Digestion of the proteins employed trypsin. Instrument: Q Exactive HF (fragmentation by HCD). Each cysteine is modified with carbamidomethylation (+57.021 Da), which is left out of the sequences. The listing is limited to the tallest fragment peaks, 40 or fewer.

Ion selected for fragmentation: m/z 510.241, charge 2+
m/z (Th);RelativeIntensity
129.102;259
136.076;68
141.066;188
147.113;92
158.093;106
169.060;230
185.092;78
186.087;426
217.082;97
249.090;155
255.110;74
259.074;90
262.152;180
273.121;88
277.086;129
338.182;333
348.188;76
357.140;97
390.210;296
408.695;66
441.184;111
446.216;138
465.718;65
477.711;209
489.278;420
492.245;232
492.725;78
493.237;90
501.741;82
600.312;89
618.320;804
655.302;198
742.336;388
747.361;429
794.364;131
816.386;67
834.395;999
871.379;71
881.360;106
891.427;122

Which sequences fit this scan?
ANSEEVQSR 0.99

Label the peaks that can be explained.
262.15  y2
390.21  y3
489.28  y4
618.32  y5
747.36  y6
834.40  y7
186.09  b2
273.12  b3
600.31  y5-H2O
816.39  y7-H2O
408.70  y7-H2O^2
465.72  y8-H2O^2
169.06  b2-NH3
255.11  b3-H2O
158.09  a2
217.08  int SE
Another precursor seems to contribute: M[+15.9949]ESYGSSGGK (2+, m/z 509.71): y1 147.11, b2 277.09, y4 348.19, y6 492.25, y7 655.30, y8 742.34, y9 871.38